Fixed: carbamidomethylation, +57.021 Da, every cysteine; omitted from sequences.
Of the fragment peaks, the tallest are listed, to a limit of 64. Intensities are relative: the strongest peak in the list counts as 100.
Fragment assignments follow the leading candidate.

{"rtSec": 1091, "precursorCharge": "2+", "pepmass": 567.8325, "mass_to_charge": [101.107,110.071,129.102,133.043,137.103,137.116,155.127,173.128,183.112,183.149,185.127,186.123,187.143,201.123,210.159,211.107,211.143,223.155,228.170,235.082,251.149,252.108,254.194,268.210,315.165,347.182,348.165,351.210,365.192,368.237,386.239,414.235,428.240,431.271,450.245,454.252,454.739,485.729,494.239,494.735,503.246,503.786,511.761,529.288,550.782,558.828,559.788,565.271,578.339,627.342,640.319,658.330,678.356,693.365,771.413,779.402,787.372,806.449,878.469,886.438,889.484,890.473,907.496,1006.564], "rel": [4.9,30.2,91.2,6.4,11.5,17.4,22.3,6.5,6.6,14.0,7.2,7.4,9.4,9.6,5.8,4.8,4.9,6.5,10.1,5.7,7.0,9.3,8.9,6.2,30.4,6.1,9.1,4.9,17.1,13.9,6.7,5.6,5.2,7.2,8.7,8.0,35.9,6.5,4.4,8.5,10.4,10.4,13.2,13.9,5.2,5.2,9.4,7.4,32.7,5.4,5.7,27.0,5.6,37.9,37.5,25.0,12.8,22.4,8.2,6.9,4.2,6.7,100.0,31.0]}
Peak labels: a1 at 101.107, y1-H2O at 129.102, b2-H2O at 210.159, b2-NH3 at 211.143, b2 at 228.170, y4 at 431.271, y8++ at 454.252, y9++ at 503.786, precursor-H2O++ at 558.828, y5 at 578.339, y6 at 693.365, y7 at 806.449, y8-H2O at 889.484, y8-NH3 at 890.473, y8 at 907.496, y9 at 1006.564
Ranking: {"KVTIDFAGRK": "confident, 99%"}
Chemical formula: C51H87N15O14; Theoretical neutral mass: 1133.6557 Da; Precursor mass error: -4.6 ppm; From protein: Activating signal cointegrator 1 (TRIP4, Q15650); Protein positions: 325-334; Precursor neutral mass: 1133.650 Da; Order not fixed by the main ion series: A7-K10

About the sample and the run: Material from Homo sapiens was analysed. Experimental condition: strain: HEK293; material: cells; extract: total proteome; method: SILAC labelling; fraction: 12. The digesting enzyme was trypsin. The peptide ions were fragmented by HCD.